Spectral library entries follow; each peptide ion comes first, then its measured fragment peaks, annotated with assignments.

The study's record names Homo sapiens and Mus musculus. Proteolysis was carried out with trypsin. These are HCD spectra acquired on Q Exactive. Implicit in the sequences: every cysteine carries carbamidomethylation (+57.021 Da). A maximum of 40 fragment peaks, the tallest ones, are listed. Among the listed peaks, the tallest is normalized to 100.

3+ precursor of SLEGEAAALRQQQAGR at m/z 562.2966
[1010.554, 3.08] = y9-NH3
[993.508, 2.95]
[939.518, 3.06] = y8-NH3
[826.428, 4.07] = y7-NH3
[788.322, 14.61]
[742.884, 97.07] = y14²⁺
[733.879, 17.76] = y14-H2O²⁺
[712.315, 3.83]
[687.358, 5.04] = y6
[678.362, 74.37] = y13²⁺
[673.294, 8.22]
[669.853, 3.28] = y13-NH3²⁺
[649.852, 7.79] = y12²⁺
[585.330, 36.84] = y11²⁺
[549.812, 18.65] = y10²⁺
[544.285, 3.06]
[514.294, 13.81] = y9²⁺
[510.229, 5.38]
[478.776, 5.42] = y8²⁺
[422.233, 2.66] = y7²⁺
[395.204, 8.53]
[369.139, 3.97]
[298.103, 3.90]
[262.153, 3.53]
[215.140, 4.29]
[201.124, 25.63] = b2
[201.088, 2.89] = int(EA)
[187.072, 4.13] = int(EG)
[175.120, 9.20] = y1
[173.129, 100.00] = a2
[169.061, 3.13] = int(EG-H2O)
[158.092, 3.23] = y1-NH3
[147.113, 3.55]
[143.118, 2.65]
[136.076, 32.71]
[131.061, 4.64]
[130.087, 3.80]
[129.103, 9.61]
[128.108, 3.51]
[120.081, 3.96]
Certainty: 99%

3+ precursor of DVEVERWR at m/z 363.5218
[629.317, 13.93] = y4-NH3
[500.277, 6.69] = y3-NH3
[499.339, 5.11]
[487.263, 4.47] = y7²⁺
[451.270, 6.44]
[437.731, 100.00] = y6²⁺
[428.726, 29.03] = y6-H2O²⁺
[373.210, 31.81] = y5²⁺
[361.199, 7.26] = y2
[354.695, 11.43]
[351.842, 8.81]
[328.507, 9.91]
[323.675, 7.17] = y4²⁺
[288.203, 5.68]
[259.154, 12.15] = y3²⁺
[229.121, 4.50] = int(VE)
[217.135, 4.38]
[215.104, 6.88] = b2
[201.124, 15.92] = int(VE-CO)
[187.108, 90.48] = a2
[185.166, 6.51]
[183.113, 15.39]
[175.119, 25.81] = y1
[169.097, 8.53]
[158.093, 4.50] = y1-NH3
[142.087, 12.32]
[136.076, 16.22]
[129.103, 10.73]
[127.087, 12.55]
[120.081, 14.42]
[112.088, 6.02] = immonium R-NH3
[110.072, 15.15]
[102.056, 14.17] = immonium E
[95.061, 5.35]
[89.072, 4.58]
[88.040, 8.32] = a1
[86.097, 45.21]
[84.082, 12.13]
[84.045, 8.87] = immonium E-H2O
[83.061, 4.55]
Certainty: 99%

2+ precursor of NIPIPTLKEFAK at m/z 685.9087
[1157.653, 7.34]
[1143.680, 46.02] = y10
[1029.596, 3.85] = y9-NH3
[933.542, 77.64] = y8
[926.528, 4.43]
[915.524, 4.49] = y8-H2O
[836.484, 4.86] = y7
[815.469, 6.82]
[787.433, 7.26]
[728.437, 4.66]
[716.402, 7.42] = int(PTLKEF)
[667.314, 4.61]
[622.355, 4.79] = y5
[584.907, 3.90]
[572.344, 15.14] = y10²⁺
[569.332, 4.69] = int(PTLKE)
[494.262, 4.49] = y4
[467.275, 62.45] = y8²⁺
[458.266, 4.28] = y8-H2O²⁺
[417.263, 4.09]
[325.188, 8.26] = b3
[270.182, 6.26]
[228.135, 19.40] = b2
[217.098, 6.33]
[213.160, 6.26]
[211.145, 24.71] = int(IP)
[200.140, 100.00] = a2
[185.166, 15.19]
[183.150, 53.76] = int(IP-CO)
[183.114, 10.31]
[175.119, 4.38]
[171.114, 4.48]
[155.119, 9.54]
[147.113, 6.10] = y1
[141.103, 4.24]
[136.076, 4.10]
[130.087, 4.20] = y1-NH3
[129.103, 10.38] = y1-H2O
[120.081, 5.48] = immonium F
[95.061, 4.70]
Certainty: 99%

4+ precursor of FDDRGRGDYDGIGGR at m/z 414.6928
[627.761, 50.78] = b11²⁺
[627.267, 15.64]
[618.753, 3.82] = b11-H2O²⁺
[613.762, 5.05]
[599.248, 42.04] = b10²⁺
[563.256, 5.04]
[554.729, 4.06]
[554.232, 3.42]
[550.248, 6.88]
[541.736, 4.77] = b9²⁺
[525.713, 3.76]
[496.713, 19.53]
[496.215, 5.87]
[468.201, 14.28]
[460.204, 23.44] = b8²⁺
[459.265, 3.67] = y5
[439.197, 4.95]
[410.687, 6.52]
[402.247, 4.60] = y4
[386.671, 3.73]
[341.711, 9.38]
[329.155, 7.68] = int(DRG)
[289.161, 100.00] = y3
[272.134, 7.31] = y3-NH3
[254.125, 5.90]
[247.651, 4.56]
[232.139, 8.97] = y2
[215.114, 4.04] = y2-NH3
[175.119, 21.48] = y1
[172.096, 4.50]
[159.112, 5.28]
[158.092, 16.83] = y1-NH3
[154.086, 4.21]
[145.084, 3.62] = y3²⁺
[143.118, 4.94]
[136.075, 9.57] = immonium Y
[129.102, 6.73]
[120.081, 23.63] = immonium F
[116.071, 5.86]
[115.086, 4.29]
Certainty: 99%

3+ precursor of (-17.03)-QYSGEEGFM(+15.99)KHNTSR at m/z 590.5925
[825.437, 18.09] = y7-CH4SO
[748.335, 30.37] = y13²⁺
[742.398, 37.38] = y6
[716.338, 34.79] = y13-CH4SO²⁺
[704.819, 39.72] = y12²⁺
[676.306, 18.23] = y11²⁺
[672.821, 45.00] = y12-CH4SO²⁺
[664.318, 14.03]
[644.309, 15.64] = y11-CH4SO²⁺
[635.304, 20.18]
[614.302, 100.00] = y5
[611.787, 56.45] = y10²⁺
[602.781, 36.89] = y10-H2O²⁺
[579.789, 50.93] = y10-CH4SO²⁺
[570.783, 38.82]
[558.307, 26.88]
[547.265, 67.92] = y9²⁺
[515.267, 60.64] = y9-CH4SO²⁺
[499.225, 15.37] = y13³⁺
[478.240, 17.43]
[477.243, 61.67] = y4
[445.217, 25.73] = y7²⁺
[419.157, 14.72] = b4
[413.222, 16.16] = y7-CH4SO²⁺
[401.146, 26.17] = b4-H2O
[373.151, 14.82]
[363.200, 20.65] = y3
[362.136, 30.22] = b3
[344.125, 50.98] = b3-H2O
[334.142, 14.22] = a3
[307.655, 15.73] = y5²⁺
[275.104, 35.30] = b2
[274.104, 34.50] = int(SGE)
[247.109, 99.12] = a2
[187.072, 44.36] = int(GE)
[175.120, 26.07] = y1
[159.077, 16.15] = int(GE-CO)
[145.061, 29.64] = int(SG)
[136.076, 72.71] = immonium Y
[129.103, 36.40]
Certainty: 99%